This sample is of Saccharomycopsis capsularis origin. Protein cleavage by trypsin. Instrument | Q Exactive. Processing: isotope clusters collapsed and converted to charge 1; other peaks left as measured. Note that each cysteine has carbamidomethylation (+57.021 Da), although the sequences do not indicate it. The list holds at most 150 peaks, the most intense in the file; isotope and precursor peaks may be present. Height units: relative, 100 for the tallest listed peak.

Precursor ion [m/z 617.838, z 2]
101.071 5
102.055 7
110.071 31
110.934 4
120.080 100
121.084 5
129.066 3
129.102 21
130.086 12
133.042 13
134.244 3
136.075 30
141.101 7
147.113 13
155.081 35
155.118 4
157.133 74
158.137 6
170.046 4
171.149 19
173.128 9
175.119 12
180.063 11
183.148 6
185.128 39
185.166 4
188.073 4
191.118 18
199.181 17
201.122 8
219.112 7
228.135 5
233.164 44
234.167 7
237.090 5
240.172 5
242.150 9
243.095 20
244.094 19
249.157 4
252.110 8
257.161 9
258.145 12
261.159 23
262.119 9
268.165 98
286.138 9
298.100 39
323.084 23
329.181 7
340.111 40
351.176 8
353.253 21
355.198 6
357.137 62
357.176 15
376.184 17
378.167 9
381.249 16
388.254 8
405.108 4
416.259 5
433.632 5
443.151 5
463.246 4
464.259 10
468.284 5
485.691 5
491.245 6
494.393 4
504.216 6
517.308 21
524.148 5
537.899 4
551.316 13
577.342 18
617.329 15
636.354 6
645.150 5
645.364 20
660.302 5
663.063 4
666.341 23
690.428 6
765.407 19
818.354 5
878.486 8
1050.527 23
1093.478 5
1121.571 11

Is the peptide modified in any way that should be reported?
Nope.

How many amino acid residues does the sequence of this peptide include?
Its length is 11 residues.

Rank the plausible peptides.
IAGDLVDYLQK
Conf.: 99%
Not ruled out: -

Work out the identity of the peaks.
147.113 y1
388.254 y3
551.316 y4
666.341 y5
765.407 y6
878.486 y7
1050.527 y9
1121.571 y10
185.128 b2
242.150 b3
357.176 b4
129.102 y1-H2O
130.086 y1-NH3
257.161 y2-H2O
258.145 y2-NH3
157.133 a2
329.181 a4
244.094 internal AGD
286.138 internal GDL
378.167 internal VDY
491.245 internal LVDY
101.071 imm Q
136.075 imm Y
158.137 a2 isotope